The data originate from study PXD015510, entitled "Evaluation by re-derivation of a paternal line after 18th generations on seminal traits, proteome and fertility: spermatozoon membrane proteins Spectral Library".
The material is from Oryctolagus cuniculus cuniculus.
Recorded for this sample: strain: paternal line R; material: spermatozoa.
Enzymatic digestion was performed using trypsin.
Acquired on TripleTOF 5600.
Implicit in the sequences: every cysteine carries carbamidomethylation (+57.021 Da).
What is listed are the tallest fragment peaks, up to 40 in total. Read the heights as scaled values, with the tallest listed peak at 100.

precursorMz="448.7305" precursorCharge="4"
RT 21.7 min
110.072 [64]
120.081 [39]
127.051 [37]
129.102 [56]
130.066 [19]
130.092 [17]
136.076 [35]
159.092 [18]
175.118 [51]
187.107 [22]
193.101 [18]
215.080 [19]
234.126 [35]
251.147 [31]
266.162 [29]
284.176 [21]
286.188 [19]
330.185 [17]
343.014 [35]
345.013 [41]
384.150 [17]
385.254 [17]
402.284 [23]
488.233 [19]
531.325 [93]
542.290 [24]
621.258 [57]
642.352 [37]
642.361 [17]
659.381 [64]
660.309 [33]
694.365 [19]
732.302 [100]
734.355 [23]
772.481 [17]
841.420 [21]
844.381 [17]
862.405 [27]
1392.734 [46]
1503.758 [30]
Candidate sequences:
  GDVQGYREDLQEVKR - good
Formula: C75H122N24O27; Theoretical neutral mass: 1790.8911 Da; Bond coverage: 6 of 14; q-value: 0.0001
Fragment annotation:
136.076,Imm-Y
175.118,y1
266.162,y4^2
286.188,y2-NH3
385.254,y3-NH3
402.284,y3
531.325,y4
642.361,y5-NH3
659.381,y5
772.481,y6
1392.734,y11
1503.758,y12-NH3